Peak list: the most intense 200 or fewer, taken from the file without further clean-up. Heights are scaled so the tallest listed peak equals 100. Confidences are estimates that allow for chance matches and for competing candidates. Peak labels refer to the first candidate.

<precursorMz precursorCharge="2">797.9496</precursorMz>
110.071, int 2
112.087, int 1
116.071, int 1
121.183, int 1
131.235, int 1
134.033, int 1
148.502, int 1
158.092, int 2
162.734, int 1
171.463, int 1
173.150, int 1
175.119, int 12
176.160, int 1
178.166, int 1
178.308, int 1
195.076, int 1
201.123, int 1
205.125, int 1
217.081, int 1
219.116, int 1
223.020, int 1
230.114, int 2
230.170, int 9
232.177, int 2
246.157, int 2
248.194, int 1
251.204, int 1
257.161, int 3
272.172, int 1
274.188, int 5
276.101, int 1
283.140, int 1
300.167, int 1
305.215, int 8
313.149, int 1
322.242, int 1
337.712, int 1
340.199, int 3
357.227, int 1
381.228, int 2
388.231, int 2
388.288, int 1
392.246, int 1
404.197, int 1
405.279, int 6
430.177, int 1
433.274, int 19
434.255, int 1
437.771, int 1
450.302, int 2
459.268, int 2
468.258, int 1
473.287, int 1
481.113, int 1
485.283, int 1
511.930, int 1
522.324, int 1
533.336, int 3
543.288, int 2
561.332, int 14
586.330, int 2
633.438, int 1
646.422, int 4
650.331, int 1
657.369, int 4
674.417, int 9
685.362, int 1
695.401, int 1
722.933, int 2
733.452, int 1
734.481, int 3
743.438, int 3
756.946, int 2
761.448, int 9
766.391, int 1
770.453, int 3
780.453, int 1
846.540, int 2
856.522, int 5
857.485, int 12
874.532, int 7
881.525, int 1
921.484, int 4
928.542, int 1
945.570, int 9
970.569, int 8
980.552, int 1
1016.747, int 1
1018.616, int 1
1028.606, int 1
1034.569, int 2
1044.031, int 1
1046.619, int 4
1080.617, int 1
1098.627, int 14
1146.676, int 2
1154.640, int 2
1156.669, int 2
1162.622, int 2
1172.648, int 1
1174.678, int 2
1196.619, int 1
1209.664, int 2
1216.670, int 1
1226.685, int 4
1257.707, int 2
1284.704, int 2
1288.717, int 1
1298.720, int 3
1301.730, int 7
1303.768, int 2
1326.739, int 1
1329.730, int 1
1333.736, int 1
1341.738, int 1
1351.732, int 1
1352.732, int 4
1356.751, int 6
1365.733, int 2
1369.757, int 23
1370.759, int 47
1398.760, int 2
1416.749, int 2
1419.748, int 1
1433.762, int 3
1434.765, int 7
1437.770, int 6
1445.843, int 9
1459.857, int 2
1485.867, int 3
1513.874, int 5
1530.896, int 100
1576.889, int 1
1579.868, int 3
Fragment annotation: y1 = 175.119; y2 = 274.188; y5 = 650.331; y8 = 921.484; y9 = 1034.569; y10 = 1162.622; b1 = 433.274; b2 = 561.332; b3 = 674.417; b4 = 761.448; b5 = 874.532; b6 = 945.570; b7 = 1046.619; b8 = 1174.678; y1-NH3 = 158.092; y2-NH3 = 257.161; y3-CH4SO = 357.227; y3-NH3 = 404.197; y4-CH4SO = 485.283; y5-CH4SO = 586.330; y6-CH4SO = 657.369; y7-CH4SO = 770.453; y8-CH4SO = 857.485; y9-CH4SO = 970.569; y10-CH4SO = 1098.627; b4-H2O = 743.438; b5-H2O = 856.522; b6-NH3 = 928.542; b7-H2O = 1028.606; b8-H2O = 1156.669; b9-CH4SO = 1257.707; a1 = 405.279; a2 = 533.336; a3 = 646.422; a4 = 733.452; a5 = 846.540; a7 = 1018.616; a8 = 1146.676; imm(R-NH3) = 112.087; cleaved tag = 305.215
Proposed peptide: (tmtpro)-QQISLATQM(ox)VR, 99%
Molecular formula: C61[13C]7H120N18[15N]2O21S | Calculated monoisotopic mass: 1593.8833 Da | Share of listed intensity explained: 36% | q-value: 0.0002 | Source protein: T-complex protein 1 subunit epsilon (Cct5, P80316) | Species: Mus musculus | Measured neutral mass: 1593.885 Da

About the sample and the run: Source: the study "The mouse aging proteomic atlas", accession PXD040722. The sample was obtained from Mus musculus. enzyme=trypsin. The instrument used was Orbitrap Fusion Lumos.